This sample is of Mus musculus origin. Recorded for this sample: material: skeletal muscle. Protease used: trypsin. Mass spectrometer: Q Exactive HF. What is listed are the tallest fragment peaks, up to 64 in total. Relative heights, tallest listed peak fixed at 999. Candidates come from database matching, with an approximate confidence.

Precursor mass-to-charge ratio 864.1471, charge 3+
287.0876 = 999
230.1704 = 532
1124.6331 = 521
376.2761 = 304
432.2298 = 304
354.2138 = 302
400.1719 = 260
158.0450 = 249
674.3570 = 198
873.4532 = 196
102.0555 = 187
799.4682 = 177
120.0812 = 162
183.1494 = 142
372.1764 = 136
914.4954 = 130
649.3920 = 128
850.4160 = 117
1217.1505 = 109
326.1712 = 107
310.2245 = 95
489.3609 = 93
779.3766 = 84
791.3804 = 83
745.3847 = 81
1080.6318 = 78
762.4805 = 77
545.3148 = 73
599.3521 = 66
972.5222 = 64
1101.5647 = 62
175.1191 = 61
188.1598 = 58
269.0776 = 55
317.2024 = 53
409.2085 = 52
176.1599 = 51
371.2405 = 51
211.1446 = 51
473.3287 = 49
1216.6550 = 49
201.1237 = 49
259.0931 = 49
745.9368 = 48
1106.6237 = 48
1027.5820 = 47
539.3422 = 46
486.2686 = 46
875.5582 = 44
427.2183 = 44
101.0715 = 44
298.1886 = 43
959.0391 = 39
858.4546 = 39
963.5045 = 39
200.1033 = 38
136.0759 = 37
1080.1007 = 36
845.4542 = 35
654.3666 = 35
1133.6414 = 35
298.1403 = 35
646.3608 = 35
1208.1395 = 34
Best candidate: (+229.16)-SDLEAQVESLREELLC(+57.02)LK(+229.16) - high, 99%
PTMs: a TMT 6/10/11-plex tag on the N-terminus, carbamidomethylation on C16 and a TMT 6/10/11-plex tag on K18; Precursor error: +4.1 ppm; Explained intensity: 36%; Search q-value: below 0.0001; Protein match: Keratin, type I cuticular Ha4 (Krt34, Q9D646); Position in protein: 174-191
Ions assigned:
287.0876 = 999 (?)
230.1704 = 532 (intact tag)
1124.6331 = 521 (?)
376.2761 = 304 (y1+)
432.2298 = 304 (b2+)
354.2138 = 302 (?)
400.1719 = 260 (?)
158.0450 = 249 (?)
674.3570 = 198 (b4+)
873.4532 = 196 (b6+)
102.0555 = 187 (imm. E)
799.4682 = 177 (?)
120.0812 = 162 (?)
183.1494 = 142 (?)
372.1764 = 136 (int. EEL)
914.4954 = 130 (?)
649.3920 = 128 (y3+)
850.4160 = 117 (?)
1217.1505 = 109 (?)
326.1712 = 107 (?)
310.2245 = 95 (?)
489.3609 = 93 (y2+)
779.3766 = 84 (?)
791.3804 = 83 (?)
745.3847 = 81 (?)
1080.6318 = 78 (?)
762.4805 = 77 (y4+)
545.3148 = 73 (b3+)
599.3521 = 66 (?)
972.5222 = 64 (b7+)
1101.5647 = 62 (b8+)
175.1191 = 61 (?)
188.1598 = 58 (?)
269.0776 = 55 (?)
317.2024 = 53 (b1+)
409.2085 = 52 (?)
176.1599 = 51 (?)
371.2405 = 51 (?)
211.1446 = 51 (?)
473.3287 = 49 (?)
1216.6550 = 49 (?)
201.1237 = 49 (?)
259.0931 = 49 (?)
745.9368 = 48 (?)
1106.6237 = 48 (?)
1027.5820 = 47 (?)
539.3422 = 46 (?)
486.2686 = 46 (int. ESLR)
875.5582 = 44 (y5+)
427.2183 = 44 (?)
101.0715 = 44 (imm. Q)
298.1886 = 43 (?)
959.0391 = 39 (y14++)
858.4546 = 39 (?)
963.5045 = 39 (?)
200.1033 = 38 (?)
136.0759 = 37 (?)
1080.1007 = 36 (y16++)
845.4542 = 35 (a6+)
654.3666 = 35 (?)
1133.6414 = 35 (y7+)
298.1403 = 35 (?)
646.3608 = 35 (a4+)
1208.1395 = 34 (?)